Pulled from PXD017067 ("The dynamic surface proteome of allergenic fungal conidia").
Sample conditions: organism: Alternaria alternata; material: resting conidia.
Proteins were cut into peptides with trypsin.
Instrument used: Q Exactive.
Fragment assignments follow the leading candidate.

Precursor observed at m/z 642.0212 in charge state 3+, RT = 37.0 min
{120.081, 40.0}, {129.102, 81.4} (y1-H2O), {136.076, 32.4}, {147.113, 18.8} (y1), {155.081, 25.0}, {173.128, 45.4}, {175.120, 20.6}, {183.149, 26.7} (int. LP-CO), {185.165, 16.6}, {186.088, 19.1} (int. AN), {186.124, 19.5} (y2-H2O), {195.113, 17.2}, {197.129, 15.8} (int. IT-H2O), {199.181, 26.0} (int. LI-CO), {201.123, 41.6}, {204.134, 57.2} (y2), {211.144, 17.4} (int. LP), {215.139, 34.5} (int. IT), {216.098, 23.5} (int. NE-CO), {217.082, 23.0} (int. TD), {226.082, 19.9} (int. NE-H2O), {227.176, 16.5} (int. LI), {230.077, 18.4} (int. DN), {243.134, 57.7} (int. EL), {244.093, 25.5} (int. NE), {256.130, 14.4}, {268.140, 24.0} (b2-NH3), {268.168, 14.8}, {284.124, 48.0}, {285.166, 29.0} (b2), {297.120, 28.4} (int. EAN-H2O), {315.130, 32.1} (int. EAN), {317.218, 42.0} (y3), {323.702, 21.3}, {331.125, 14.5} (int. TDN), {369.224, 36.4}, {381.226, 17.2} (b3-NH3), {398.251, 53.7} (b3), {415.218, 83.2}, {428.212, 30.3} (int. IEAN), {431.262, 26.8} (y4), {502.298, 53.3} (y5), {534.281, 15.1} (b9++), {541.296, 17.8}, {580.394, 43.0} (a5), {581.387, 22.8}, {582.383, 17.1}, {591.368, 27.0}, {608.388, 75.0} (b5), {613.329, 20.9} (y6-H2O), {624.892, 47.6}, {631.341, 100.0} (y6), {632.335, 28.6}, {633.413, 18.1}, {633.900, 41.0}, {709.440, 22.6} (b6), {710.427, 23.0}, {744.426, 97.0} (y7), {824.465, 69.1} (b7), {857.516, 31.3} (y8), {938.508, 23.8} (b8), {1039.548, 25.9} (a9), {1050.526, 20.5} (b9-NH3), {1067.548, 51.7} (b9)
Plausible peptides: {"QRLPITDNELIEANLGK": "99%"}
PTMs: none
Formula: C83H142N24O28
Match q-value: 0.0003